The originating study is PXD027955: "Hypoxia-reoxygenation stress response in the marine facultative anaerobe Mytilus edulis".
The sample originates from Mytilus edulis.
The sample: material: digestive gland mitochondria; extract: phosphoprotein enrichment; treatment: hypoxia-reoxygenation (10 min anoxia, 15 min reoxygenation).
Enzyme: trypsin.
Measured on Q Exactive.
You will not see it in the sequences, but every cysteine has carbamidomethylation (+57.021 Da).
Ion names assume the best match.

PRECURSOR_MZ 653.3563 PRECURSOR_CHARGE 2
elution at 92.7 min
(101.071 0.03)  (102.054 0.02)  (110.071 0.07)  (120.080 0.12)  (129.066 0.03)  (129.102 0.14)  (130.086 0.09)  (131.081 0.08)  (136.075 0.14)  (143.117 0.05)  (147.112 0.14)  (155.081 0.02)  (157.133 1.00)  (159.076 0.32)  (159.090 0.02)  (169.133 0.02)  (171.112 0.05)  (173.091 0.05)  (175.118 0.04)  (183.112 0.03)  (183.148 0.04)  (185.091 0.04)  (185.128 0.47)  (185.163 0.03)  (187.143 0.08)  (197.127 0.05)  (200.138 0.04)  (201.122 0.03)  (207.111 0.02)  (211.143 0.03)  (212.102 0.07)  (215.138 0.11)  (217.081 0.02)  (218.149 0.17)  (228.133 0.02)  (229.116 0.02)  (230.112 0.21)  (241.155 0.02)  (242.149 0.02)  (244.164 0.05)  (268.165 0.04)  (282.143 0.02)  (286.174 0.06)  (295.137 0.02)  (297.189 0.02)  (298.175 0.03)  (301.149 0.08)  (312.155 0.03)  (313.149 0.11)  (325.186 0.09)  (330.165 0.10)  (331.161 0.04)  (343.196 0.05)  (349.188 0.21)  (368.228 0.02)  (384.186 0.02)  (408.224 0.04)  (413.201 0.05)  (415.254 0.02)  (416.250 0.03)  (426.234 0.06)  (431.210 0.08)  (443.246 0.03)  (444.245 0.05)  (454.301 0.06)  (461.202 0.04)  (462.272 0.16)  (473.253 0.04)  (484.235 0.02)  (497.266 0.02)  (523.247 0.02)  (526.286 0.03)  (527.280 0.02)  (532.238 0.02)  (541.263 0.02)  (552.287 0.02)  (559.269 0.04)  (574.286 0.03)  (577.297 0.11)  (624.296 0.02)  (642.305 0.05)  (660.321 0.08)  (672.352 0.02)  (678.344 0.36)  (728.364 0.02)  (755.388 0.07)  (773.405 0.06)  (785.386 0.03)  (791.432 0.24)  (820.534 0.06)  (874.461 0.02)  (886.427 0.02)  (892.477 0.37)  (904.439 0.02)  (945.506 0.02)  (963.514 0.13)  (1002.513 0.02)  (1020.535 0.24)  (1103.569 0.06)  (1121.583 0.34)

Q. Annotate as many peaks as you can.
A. y1 +K = 147.112; y2 +A = 218.149; y3 +M = 349.188; y4 +I = 462.272; y5 +D = 577.297; y6 +T = 678.344; y7 +L = 791.432; y8 +T = 892.477; y9 +A = 963.514; y10 +G = 1020.535; y11 +T = 1121.583; b2 +AI = 185.128; b3 +T = 286.174; b4 +G = 343.196; y1-H2O = 129.102; y1-NH3 = 130.086; y2-H2O = 200.138; y2-NH3 = 201.122; y6-NH3^2+ = 331.161; y8-H2O = 874.461; y9-H2O = 945.506; y9-H2O^2+ = 473.253; y11-H2O = 1103.569; y11-H2O^2+ = 552.287; b3-H2O = 268.165; b4-H2O = 325.186; b6-H2O = 497.266; a2 = 157.133; internal-GA-CO = 101.071; internal-GA = 129.066; internal-TG-CO = 131.081; internal-AT-H2O = 155.081; internal-TG = 159.076; internal-AT = 173.091; internal-IT-CO = 187.143; internal-IT-H2O = 197.127; internal-TGA-H2O = 212.102; internal-IT = 215.138; internal-TD = 217.081; internal-DI = 229.116; internal-TGA = 230.112; internal-LTD-H2O = 312.155; internal-LTD = 330.165; internal-TLTD = 431.210; internal-LTDI = 443.246; internal-TDIM = 461.202

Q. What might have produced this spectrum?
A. AITGATLTDIMAK - 99%

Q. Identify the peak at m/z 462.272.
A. The annotation at m/z 462.272 is y4, which stands for the last 4 residues (IMAK), charge 1+.

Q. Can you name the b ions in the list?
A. b2, b3 and b4.